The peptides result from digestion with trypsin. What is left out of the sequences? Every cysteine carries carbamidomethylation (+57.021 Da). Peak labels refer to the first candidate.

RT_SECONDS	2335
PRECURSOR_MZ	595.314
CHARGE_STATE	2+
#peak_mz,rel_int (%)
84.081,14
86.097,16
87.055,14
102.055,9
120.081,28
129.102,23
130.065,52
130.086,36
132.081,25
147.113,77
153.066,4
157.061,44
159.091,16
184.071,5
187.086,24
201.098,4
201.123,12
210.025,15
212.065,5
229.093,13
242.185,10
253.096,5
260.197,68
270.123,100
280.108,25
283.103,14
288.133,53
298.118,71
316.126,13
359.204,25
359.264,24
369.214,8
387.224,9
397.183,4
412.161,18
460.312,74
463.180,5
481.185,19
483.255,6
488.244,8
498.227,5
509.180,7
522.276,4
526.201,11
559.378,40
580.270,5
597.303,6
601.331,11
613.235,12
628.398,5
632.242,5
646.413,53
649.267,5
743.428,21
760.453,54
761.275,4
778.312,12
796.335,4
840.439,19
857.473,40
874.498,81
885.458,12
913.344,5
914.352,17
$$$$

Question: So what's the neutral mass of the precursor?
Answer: From (m/z − 1.00728) × 2 we get 1188.613 Da.

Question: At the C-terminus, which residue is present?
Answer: Lysine, i.e. K.

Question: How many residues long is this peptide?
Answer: Length: 10 residues.

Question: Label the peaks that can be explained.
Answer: 147.113: y1 +K | 260.197: y2 +I | 359.264: y3 +V | 460.312: y4 +T | 559.378: y5 +V | 646.413: y6 +S | 760.453: y7 +N | 874.498: y8 +N | 316.126: b2 +EW | 129.102: y1-H2O | 130.086: y1-NH3 | 242.185: y2-H2O | 628.398: y6-H2O | 743.428: y7-NH3 | 857.473: y8-NH3 | 522.276: y9-NH3^2+ | 298.118: b2-H2O | 412.161: b3-H2O | 526.201: b4-H2O | 613.235: b5-H2O | 102.055: a1 | 288.133: a2 | 201.098: internal-NN-CO | 201.123: internal-VT | 229.093: internal-NN | 387.224: internal-SVTV | 84.081: imm. K-NH3 | 86.097: imm. L/I | 87.055: imm. N | 159.091: imm. W

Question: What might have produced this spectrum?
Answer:
#1 EWNNSVTVIK | near certain, 99%